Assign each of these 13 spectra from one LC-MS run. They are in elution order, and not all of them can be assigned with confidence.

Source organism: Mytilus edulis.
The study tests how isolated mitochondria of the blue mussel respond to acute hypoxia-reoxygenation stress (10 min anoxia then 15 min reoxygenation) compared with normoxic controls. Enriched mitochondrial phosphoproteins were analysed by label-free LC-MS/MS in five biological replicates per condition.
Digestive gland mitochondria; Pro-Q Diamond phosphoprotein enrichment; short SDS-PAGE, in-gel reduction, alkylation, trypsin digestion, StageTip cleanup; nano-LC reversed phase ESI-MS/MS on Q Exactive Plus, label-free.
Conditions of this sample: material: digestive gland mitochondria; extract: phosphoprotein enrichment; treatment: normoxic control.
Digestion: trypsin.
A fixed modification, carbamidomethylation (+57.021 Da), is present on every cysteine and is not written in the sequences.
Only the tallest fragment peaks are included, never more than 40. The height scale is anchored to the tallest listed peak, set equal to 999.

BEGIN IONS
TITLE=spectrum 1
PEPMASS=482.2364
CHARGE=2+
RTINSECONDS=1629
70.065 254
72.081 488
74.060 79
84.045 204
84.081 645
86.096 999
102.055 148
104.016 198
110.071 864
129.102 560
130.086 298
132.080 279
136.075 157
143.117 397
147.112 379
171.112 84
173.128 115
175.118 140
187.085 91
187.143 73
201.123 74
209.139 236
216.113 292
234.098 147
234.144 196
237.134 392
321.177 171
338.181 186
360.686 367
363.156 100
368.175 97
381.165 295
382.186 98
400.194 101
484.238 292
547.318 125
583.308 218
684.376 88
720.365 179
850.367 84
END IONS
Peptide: GWHVYSSK - 0.99
Precursor error: -2.9 ppm | Share of listed intensity explained: 61% | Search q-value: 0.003 | Species: Mytilus edulis | Order not shown by the fragments: G1-W2
Labelled peaks: y1 = 147.112, y2 = 234.144, y3 = 321.177, y4 = 484.238, y5 = 583.308, y6 = 720.365, y6^2+ = 360.686, b3 = 381.165, y1-H2O = 129.102, y1-NH3 = 130.086, b3-H2O = 363.156, a2 = 216.113, HV-CO internal = 209.139, HV internal = 237.134, HVY internal = 400.194, Imm-V = 72.081, Imm-K-NH3 = 84.081, Imm-H = 110.071, Imm-Y = 136.075

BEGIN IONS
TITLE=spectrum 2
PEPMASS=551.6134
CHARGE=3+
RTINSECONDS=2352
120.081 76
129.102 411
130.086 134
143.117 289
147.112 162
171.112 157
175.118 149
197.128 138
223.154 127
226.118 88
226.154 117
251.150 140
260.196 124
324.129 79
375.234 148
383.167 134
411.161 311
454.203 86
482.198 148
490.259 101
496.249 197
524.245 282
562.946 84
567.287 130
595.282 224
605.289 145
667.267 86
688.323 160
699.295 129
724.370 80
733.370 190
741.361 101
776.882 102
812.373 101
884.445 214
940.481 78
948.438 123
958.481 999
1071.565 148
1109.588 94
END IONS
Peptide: VASGEHLPQSQEELK via the M+1 peak - 0.99
Share of listed intensity explained: 49% | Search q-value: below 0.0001 | Order not shown by the fragments: S3-H6, P8-Q9, S10-E13
Labelled peaks: y1 = 147.112, y2 = 260.196, y6 = 733.370, y8 = 958.481, y9 = 1071.565, y13^2+ = 741.361, y14^2+ = 776.882, b2 = 171.112, y1-H2O = 129.102, y1-NH3 = 130.086, a2 = 143.117, GEH internal = 324.129, SGEH internal = 411.161, PQSQEE internal = 699.295

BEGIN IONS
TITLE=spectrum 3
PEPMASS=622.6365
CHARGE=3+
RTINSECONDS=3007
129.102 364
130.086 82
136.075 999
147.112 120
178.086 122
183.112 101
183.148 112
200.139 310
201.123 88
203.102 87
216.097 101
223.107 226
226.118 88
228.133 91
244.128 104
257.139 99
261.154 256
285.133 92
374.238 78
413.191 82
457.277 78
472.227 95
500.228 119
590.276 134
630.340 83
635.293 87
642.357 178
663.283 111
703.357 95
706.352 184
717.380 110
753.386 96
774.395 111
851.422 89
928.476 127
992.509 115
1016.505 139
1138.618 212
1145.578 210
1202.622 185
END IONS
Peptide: YSQFHPLSAQGQM(ox)INK via the M+1 peak - 0.90
Share of listed intensity explained: 72% | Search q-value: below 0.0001 | Species: Mytilus edulis | Order not shown by the fragments: S2-H5, P6-Q10, G11-M13
Labelled peaks: y1 = 147.112, y2 = 261.154, y3 = 374.238, y6 = 706.352, y11 = 1202.622, y15^2+ = 851.422, b5 = 663.283, y1-H2O = 129.102, y1-NH3 = 130.086, y2-NH3 = 244.128, y4-CH4SO = 457.277, y6-CH4SO = 642.357, y9-CH4SO = 928.476, y11-CH4SO = 1138.618, a2 = 223.107, a5 = 635.293, LS-H2O internal = 183.112, IN-CO internal = 200.139, LS internal = 201.123, SQ internal = 216.097, IN internal = 228.133, FH-CO internal = 257.139, FH internal = 285.133, QFH internal = 413.191, Imm-Y = 136.075

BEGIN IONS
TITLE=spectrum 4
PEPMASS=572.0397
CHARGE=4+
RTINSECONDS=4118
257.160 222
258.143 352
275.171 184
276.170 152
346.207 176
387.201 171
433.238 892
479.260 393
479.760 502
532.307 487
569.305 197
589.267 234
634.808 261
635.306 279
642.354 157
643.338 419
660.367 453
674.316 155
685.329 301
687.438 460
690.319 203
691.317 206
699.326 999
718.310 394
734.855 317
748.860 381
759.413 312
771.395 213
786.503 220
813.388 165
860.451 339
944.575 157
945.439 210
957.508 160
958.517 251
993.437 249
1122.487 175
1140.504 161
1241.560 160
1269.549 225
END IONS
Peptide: KFEFQPYRGDEVQQVSAQK via the M+1 peak - 0.98
Share of listed intensity explained: 56% | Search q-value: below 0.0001 | Species: Mytilus edulis | Order not shown by the fragments: K1-F2, E3-D10, Q18-K19
Labelled peaks: y2 = 275.171, y3 = 346.207, y4 = 433.238, y5 = 532.307, y6 = 660.367, b2 = 276.170, b10^2+ = 634.808, b11^2+ = 699.326, b12^2+ = 748.860, y2-H2O = 257.160, y2-NH3 = 258.143, y6-H2O = 642.354, y6-NH3 = 643.338, y7-NH3 = 771.395, b3-H2O = 387.201, b11-H2O^2+ = 690.319, PYRGD internal = 589.267, PYRGDE internal = 718.310, b10^2+ isotope = 635.306

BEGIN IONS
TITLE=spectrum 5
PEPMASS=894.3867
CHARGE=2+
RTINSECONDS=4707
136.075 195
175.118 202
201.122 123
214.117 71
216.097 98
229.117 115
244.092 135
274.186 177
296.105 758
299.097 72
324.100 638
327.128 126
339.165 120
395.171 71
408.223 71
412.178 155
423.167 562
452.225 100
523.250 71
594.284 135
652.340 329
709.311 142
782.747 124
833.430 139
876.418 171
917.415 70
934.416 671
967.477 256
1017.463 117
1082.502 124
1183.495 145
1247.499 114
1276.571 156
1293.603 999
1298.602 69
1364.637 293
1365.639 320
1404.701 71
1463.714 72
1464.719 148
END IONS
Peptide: LDNSFEM(ox)PQDADNFK via the M+1 peak - 0.90
Share of listed intensity explained: 19% | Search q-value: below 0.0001 | Order not shown by the fragments: L1-D2, N3-M7, P8-Q9, N13-K15
Labelled peaks: y3 = 408.223, y4 = 523.250, y5 = 594.284, y6 = 709.311, y8 = 934.416, b2 = 229.117, y9-CH4SO = 1017.463, b4-H2O = 412.178, a2 = 201.122

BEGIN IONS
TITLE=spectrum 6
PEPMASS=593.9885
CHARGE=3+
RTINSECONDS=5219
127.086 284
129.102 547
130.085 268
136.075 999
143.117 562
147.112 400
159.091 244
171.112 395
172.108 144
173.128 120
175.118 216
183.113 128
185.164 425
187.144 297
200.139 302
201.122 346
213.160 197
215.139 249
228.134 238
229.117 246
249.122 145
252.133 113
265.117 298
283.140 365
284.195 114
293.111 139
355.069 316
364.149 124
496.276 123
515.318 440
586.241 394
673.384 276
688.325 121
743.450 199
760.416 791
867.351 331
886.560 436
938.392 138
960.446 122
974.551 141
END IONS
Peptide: YEAAGTLVTLSSAPTAVK via the M+1 peak - 0.90
Share of listed intensity explained: 42% | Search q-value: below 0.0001 | Species: Mytilus edulis | Order not shown by the fragments: Y1-E2, A4-V8, T9-L10, S12-A13, P14-V17
Labelled peaks: y1 = 147.112, y5 = 515.318, y7 = 673.384, y8 = 760.416, y10 = 974.551, b2 = 293.111, b3 = 364.149, y1-H2O = 129.102, y1-NH3 = 130.085, y4-NH3^2+ = 201.122, b7-H2O = 688.325, a2 = 265.117, Imm-Y = 136.075

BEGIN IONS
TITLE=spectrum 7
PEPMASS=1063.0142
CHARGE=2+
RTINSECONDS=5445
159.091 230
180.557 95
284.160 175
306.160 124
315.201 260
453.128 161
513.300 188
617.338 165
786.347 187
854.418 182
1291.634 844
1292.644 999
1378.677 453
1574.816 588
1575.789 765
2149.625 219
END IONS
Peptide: WFDTPVSPEACIHAPTPAK via the M+1 peak - 0.90
Share of listed intensity explained: 69% | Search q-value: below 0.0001 | Species: Mytilus edulis | Order not shown by the fragments: W1-T4, P5-V6, P8-A14, P15-T16, P17-K19
Labelled peaks: y3 = 315.201, y5 = 513.300, y12 = 1291.634, y13 = 1378.677, y15 = 1574.816, a2 = 306.160, PVS internal = 284.160, Imm-W = 159.091, y12 isotope = 1292.644

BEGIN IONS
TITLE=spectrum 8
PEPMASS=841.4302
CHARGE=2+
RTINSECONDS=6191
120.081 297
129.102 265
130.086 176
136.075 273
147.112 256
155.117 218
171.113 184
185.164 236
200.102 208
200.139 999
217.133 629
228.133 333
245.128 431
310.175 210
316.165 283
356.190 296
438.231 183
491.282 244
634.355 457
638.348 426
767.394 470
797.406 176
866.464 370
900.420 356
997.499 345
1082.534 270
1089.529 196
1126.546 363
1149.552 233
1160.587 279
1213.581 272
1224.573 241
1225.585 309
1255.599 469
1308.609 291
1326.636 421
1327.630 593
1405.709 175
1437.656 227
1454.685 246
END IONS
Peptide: IVPFAGWEM(ox)PVQYK via the M+1 peak - 0.80
Labelled peaks: y1 = 147.112, y2 = 310.175, y3 = 438.231, y5 = 634.355, y10 = 1224.573, y1-H2O = 129.102, y1-NH3 = 130.086, y9-CH4SO = 1089.529, b10-H2O = 1126.546, a2 = 185.164, PFA internal = 316.165, Imm-F = 120.081, Imm-Y = 136.075, y10 isotope = 1225.585

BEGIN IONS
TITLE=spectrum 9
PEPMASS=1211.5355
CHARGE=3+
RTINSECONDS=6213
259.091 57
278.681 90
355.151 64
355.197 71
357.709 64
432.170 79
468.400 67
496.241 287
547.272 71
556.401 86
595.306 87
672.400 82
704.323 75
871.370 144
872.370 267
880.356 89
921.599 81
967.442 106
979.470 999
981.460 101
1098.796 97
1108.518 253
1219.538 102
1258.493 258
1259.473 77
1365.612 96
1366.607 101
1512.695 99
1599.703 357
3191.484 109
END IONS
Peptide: EEEPKEEEEEPTTGFATVSFEQEPGTEVYGEK via the M+1 peak - 0.90
Share of listed intensity explained: 70% | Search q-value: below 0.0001 | Species: Mytilus edulis | Order not shown by the fragments: E3-E7, P11-V18, E21-Q22, P24-E27, Y29-K32
Labelled peaks: y4 = 496.241, y5 = 595.306, y9 = 979.470, y10 = 1108.518, y12 = 1365.612, y13 = 1512.695, y14 = 1599.703, b2 = 259.091, b7 = 871.370, b10 = 1258.493, y11-NH3 = 1219.538, b15-H2O^2+ = 872.370, b24-H2O^2+ = 1366.607, EPK internal = 355.197

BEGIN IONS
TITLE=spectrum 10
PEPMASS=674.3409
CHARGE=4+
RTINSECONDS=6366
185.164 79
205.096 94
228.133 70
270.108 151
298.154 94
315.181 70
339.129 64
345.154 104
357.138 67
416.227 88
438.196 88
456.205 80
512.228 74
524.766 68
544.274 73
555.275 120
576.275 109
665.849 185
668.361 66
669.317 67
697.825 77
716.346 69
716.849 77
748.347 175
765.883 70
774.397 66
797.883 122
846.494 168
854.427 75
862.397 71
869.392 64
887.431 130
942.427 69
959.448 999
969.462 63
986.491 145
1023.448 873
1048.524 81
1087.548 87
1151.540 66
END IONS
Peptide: GFINPGDSVVIVTGWKPGSGSTNTM(ox)R via the M+1 peak - 0.75 or GFINPGDSVVIVTGWKP(ox)GSGSTNTMR via the M+1 peak - 0.10
Species: Mytilus edulis
Labelled peaks for the first candidate: y10 = 1023.448, y10^2+ = 512.228, y11 = 1151.540, y11^2+ = 576.275, y12^2+ = 669.317, y13^2+ = 697.825, y14^2+ = 748.347, y15^2+ = 797.883, y16^2+ = 854.427, b2 = 205.096, b10 = 986.491, y9-CH4SO = 862.397, y10-CH4SO = 959.448, y11-CH4SO = 1087.548, y11-CH4SO^2+ = 544.274, y14-CH4SO^2+ = 716.346, y15-CH4SO^2+ = 765.883, b10-NH3 = 969.462, PGD internal = 270.108, TGW internal = 345.154, PGDS internal = 357.138, PGDSV internal = 456.205, PGDSVV internal = 555.275, y14-CH4SO^2+ isotope = 716.849

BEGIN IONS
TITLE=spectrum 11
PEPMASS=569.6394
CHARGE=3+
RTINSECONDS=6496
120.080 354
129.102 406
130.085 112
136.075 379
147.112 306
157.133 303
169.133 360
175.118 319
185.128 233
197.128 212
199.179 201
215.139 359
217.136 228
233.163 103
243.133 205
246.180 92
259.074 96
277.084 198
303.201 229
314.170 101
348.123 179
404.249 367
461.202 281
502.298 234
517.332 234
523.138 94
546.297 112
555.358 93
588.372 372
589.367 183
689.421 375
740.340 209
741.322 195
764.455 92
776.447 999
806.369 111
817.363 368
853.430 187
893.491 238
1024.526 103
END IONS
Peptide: LAEM(ox)INELSTALTGVK via the M+1 peak - 0.98
Share of listed intensity explained: 58% | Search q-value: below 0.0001 | Species: Mytilus edulis | Order not shown by the fragments: L1-A2, I5-L8
Labelled peaks: y1 = 147.112, y2 = 246.180, y3 = 303.201, y4 = 404.249, y5 = 517.332, y6 = 588.372, y7 = 689.421, y8 = 776.447, b2 = 185.128, b3 = 314.170, b4 = 461.202, y1-H2O = 129.102, y1-NH3 = 130.085, a2 = 157.133, LT-H2O internal = 197.128, LT internal = 215.139, EL internal = 243.133, EM(ox)-H2O internal = 259.074, EM(ox) internal = 277.084, AEM(ox) internal = 348.123

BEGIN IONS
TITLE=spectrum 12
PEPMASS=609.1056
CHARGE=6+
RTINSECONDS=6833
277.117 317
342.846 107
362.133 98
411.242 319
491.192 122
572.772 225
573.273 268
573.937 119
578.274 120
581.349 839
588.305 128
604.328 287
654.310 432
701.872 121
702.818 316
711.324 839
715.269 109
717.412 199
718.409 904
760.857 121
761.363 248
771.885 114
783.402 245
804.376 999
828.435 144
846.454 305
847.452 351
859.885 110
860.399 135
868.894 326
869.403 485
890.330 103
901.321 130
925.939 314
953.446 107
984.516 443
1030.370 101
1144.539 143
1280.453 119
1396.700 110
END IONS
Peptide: EFYSEADASHCMQQILESVNYCHEHGIVHR via the M+3 peak - 0.85
Share of listed intensity explained: 70% | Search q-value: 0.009 | Species: Mytilus edulis | Order not shown by the fragments: E1-F2, Y3-L16, G26-I27, V28-R30
Labelled peaks: y3 = 411.242, y5 = 581.349, y6 = 718.409, y7 = 847.452, y8 = 984.516, y9 = 1144.539, y9^2+ = 572.772, y10^2+ = 654.310, y11^2+ = 711.324, y12^2+ = 760.857, y13^2+ = 804.376, y14^2+ = 868.894, b2 = 277.117, y11-NH3^2+ = 702.818, y14-H2O^2+ = 859.885, y9^2+ isotope = 573.273, y12^2+ isotope = 761.363, y14^2+ isotope = 869.403

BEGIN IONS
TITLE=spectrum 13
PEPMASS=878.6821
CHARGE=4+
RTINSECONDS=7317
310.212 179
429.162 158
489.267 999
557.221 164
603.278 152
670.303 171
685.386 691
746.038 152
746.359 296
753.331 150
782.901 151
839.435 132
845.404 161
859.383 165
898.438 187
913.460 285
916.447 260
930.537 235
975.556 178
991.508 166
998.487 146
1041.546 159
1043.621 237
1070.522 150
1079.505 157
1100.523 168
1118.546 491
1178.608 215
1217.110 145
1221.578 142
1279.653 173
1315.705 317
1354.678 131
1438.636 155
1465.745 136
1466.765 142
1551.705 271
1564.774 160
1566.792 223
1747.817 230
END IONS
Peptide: TLECVIEAYPVPSEDQITWTHENIPVPSSAK via the M+1 peak - 0.90
Share of listed intensity explained: 55% | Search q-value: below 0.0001 | Species: Mytilus edulis | Order not shown by the fragments: T1-V5, I6-E7, P10-V11, P12-I17, E22-I24, P25-V26, P27-K31
Labelled peaks: y5 = 489.267, y7 = 685.386, y10 = 1041.546, y11 = 1178.608, y12 = 1279.653, y13 = 1465.745, y14 = 1566.792, y20^2+ = 1118.546, y20^3+ = 746.038, b5 = 603.278, b7 = 845.404, b8 = 916.447, b9 = 1079.505, b8-H2O = 898.438, b12-H2O = 1354.678, IPV internal = 310.212, PSED internal = 429.162, PSEDQ internal = 557.221, PSEDQI internal = 670.303